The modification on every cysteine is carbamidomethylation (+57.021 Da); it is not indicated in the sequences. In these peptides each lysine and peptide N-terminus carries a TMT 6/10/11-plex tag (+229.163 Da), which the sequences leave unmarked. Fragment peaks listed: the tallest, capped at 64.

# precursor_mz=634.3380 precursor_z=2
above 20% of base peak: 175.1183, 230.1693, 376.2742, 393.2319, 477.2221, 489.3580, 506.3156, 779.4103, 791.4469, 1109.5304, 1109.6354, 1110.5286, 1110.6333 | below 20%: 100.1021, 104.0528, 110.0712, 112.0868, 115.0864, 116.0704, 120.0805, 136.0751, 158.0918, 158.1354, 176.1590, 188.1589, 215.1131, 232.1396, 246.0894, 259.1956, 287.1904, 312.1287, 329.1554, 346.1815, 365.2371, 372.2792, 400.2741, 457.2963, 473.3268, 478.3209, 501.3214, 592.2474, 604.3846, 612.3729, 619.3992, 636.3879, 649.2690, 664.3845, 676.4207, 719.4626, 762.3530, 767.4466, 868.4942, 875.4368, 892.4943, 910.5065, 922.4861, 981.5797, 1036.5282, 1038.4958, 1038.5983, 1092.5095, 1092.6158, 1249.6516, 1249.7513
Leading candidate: YLLGDMNGR
Certainty: confident, 99%
Competing matches: -
Molecular formula: C52[13C]4H91N14[15N]O16S; Intensity explained: 45%; Bonds covered: 8 of 8; Protein match: DNA damage-binding protein 1 (NEMVEDRAFT_v1g241997, A7S0J1); Residues: 270-278; Observed mass: 1266.661 Da; Residues whose order the peaks leave open: none
Assigned peaks:
  104.0528 imm(M)
  112.0868 imm(R-NH3)
  136.0751 imm(Y)
  158.0918 y1-NH3
  175.1183 y1
  215.1131 y2-NH3
  230.1693 cleaved tag
  232.1396 y2
  329.1554 y3-NH3
  346.1815 y3
  365.2371 a1
  393.2319 b1
  477.2221 y4
  478.3209 a2
  506.3156 b2
  592.2474 y5
  619.3992 b3
  649.2690 y6
  676.4207 b4
  762.3530 y7
  791.4469 b5
  875.4368 y8
  922.4861 b6
  1036.5282 b7

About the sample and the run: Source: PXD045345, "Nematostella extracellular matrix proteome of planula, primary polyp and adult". Taxonomy: Nematostella vectensis. The sample: material: decellularized mesoglea (extracellular matrix). Enzyme used for proteolysis: trypsin. Spectra were acquired on Q Exactive.